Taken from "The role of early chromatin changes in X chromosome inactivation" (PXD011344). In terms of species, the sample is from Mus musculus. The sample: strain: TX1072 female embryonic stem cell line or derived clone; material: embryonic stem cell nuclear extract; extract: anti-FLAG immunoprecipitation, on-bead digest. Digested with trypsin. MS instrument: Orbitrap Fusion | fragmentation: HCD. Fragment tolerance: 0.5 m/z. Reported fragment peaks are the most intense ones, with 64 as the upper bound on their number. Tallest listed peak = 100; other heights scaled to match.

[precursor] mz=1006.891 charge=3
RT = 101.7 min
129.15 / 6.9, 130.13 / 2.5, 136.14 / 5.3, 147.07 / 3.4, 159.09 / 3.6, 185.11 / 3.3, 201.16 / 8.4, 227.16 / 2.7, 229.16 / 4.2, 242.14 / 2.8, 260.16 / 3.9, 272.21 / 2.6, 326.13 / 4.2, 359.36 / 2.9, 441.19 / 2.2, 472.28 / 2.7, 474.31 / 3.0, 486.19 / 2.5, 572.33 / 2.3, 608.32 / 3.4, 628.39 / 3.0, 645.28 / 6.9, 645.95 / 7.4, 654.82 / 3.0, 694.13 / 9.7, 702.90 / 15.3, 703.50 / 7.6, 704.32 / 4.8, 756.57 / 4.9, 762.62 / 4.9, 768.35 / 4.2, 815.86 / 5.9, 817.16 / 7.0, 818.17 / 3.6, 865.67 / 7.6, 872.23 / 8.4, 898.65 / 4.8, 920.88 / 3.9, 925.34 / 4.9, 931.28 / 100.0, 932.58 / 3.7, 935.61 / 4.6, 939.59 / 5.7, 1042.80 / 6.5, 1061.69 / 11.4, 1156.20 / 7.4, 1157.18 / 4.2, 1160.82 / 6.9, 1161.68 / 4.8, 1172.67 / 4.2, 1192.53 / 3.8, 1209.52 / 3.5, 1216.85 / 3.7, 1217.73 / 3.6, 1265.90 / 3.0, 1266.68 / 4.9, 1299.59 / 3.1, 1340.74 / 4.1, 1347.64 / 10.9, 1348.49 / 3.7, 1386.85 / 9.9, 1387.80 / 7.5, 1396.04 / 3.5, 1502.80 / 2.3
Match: DIPPWVKVPEDLKDPEVFQVQSLVLK (firm, 99%)
Formula: C142H224N32O40; Share of listed intensity explained: 58%; Cleavages seen: 13 of 25; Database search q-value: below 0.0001; Protein match: Developmental pluripotency-associated protein 5A (Dppa5a, Q9CQS7); Protein's organism: Mus musculus; Residues whose order the peaks leave open: D1-I2, P4-V6, K7-V8, P9-D11, L12-D14, F18-S22
Matched peaks:
129.15 / 6.9 (y1-18), 130.13 / 2.5 (none), 136.14 / 5.3 (none), 147.07 / 3.4 (y1), 159.09 / 3.6 (imm W), 185.11 / 3.3 (none), 201.16 / 8.4 (a2), 227.16 / 2.7 (none), 229.16 / 4.2 (b2), 242.14 / 2.8 (none), 260.16 / 3.9 (y2), 272.21 / 2.6 (none), 326.13 / 4.2 (b3), 359.36 / 2.9 (y3), 441.19 / 2.2 (none), 472.28 / 2.7 (y4), 474.31 / 3.0 (none), 486.19 / 2.5 (none), 572.33 / 2.3 (none), 608.32 / 3.4 (none), 628.39 / 3.0 (none), 645.28 / 6.9 (none), 645.95 / 7.4 (none), 654.82 / 3.0 (none), 694.13 / 9.7 (y12^2), 702.90 / 15.3 (none), 703.50 / 7.6 (none), 704.32 / 4.8 (none), 756.57 / 4.9 (none), 762.62 / 4.9 (none), 768.35 / 4.2 (none), 815.86 / 5.9 (none), 817.16 / 7.0 (b14^2), 818.17 / 3.6 (none), 865.67 / 7.6 (b15^2), 872.23 / 8.4 (y15^2), 898.65 / 4.8 (none), 920.88 / 3.9 (none), 925.34 / 4.9 (none), 931.28 / 100.0 (y24^3), 932.58 / 3.7 (none), 935.61 / 4.6 (b8), 939.59 / 5.7 (none), 1042.80 / 6.5 (y18^2), 1061.69 / 11.4 (y9), 1156.20 / 7.4 (y20^2), 1157.18 / 4.2 (none), 1160.82 / 6.9 (y10), 1161.68 / 4.8 (none), 1172.67 / 4.2 (none), 1192.53 / 3.8 (none), 1209.52 / 3.5 (none), 1216.85 / 3.7 (none), 1217.73 / 3.6 (none), 1265.90 / 3.0 (none), 1266.68 / 4.9 (none), 1299.59 / 3.1 (none), 1340.74 / 4.1 (none), 1347.64 / 10.9 (y23^2), 1348.49 / 3.7 (none), 1386.85 / 9.9 (y12), 1387.80 / 7.5 (y12 M+1), 1396.04 / 3.5 (y24^2), 1502.80 / 2.3 (none)